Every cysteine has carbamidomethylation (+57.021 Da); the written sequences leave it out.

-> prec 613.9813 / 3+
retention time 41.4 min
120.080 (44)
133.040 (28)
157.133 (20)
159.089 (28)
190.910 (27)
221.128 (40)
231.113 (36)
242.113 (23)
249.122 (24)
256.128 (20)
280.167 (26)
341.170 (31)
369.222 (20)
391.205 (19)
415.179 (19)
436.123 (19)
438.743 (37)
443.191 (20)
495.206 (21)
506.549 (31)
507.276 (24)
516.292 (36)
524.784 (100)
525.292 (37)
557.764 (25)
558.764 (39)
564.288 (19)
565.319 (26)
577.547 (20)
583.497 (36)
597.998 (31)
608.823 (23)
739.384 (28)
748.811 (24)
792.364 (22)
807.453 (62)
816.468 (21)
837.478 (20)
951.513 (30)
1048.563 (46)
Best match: FTNMLGQPGSTALDLFK, strong
PTMs: none | Elemental formula: C83H130N20O25S | Monoisotopic mass: 1838.9237 Da | Precursor mass error: -0.9 ppm | Bonds covered: 5 of 16 | Source protein: Pre-mRNA-processing factor 40 homolog A (PRPF40A, O75400) | Position in protein: 646-662 | Protein's organism: Homo sapiens | Order not shown by the fragments: F1-T2, M4-Q7, G9-S10, T11-K17
Labelled peaks: [(524.784, "y10²⁺"), (807.453, "y7"), (1048.563, "y10"), (120.080, "imm F"), (221.128, "a2"), (438.743, "y8-H2O²⁺"), (231.113, "b2-H2O"), (951.513, "y9"), (739.384, "y14²⁺"), (249.122, "b2"), (242.113, "PGS internal"), (792.364, "b7")]

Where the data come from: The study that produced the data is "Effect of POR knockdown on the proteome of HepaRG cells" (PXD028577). The sample analysed here came from Homo sapiens. The sample: strain: HepaRG; material: differentiated HepaRG cells. Proteolysis was carried out with trypsin. Source instrument: 6550 iFunnel Q-TOF LC/MS.